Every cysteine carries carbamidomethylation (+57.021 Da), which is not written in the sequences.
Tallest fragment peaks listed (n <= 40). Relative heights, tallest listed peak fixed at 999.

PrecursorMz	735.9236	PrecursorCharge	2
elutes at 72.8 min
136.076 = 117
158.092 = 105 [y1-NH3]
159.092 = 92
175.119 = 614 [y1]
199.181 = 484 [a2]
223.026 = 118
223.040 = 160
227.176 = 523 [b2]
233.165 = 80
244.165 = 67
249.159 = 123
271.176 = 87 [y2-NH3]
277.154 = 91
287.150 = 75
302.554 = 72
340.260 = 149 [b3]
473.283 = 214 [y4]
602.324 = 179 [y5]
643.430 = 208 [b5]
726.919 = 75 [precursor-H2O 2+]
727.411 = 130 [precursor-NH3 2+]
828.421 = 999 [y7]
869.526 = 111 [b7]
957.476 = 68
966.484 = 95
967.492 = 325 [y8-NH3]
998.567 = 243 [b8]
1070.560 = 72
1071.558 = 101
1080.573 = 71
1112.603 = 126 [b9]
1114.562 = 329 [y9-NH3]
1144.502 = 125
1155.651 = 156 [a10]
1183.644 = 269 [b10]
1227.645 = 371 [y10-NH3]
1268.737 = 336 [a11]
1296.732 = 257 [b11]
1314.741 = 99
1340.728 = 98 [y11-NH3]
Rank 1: ILLFRPEENALR 0.90; or LLLFRPEENAIR 0.05
Mass alone cannot separate the I and L versions.
PTMs: none | Formula: C67H111N19O18 | Theoretical neutral mass: 1469.8354 Da | Mass error: -1.9 ppm | Share of listed intensity explained: 80% | Bond coverage: 8 of 11

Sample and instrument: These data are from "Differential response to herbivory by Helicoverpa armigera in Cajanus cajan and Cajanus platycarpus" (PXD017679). Sampled organism(s): Cajanus cajan. Sample details: material: leaf. The enzyme used for digestion was trypsin. Acquisition instrument: Q Exactive HF.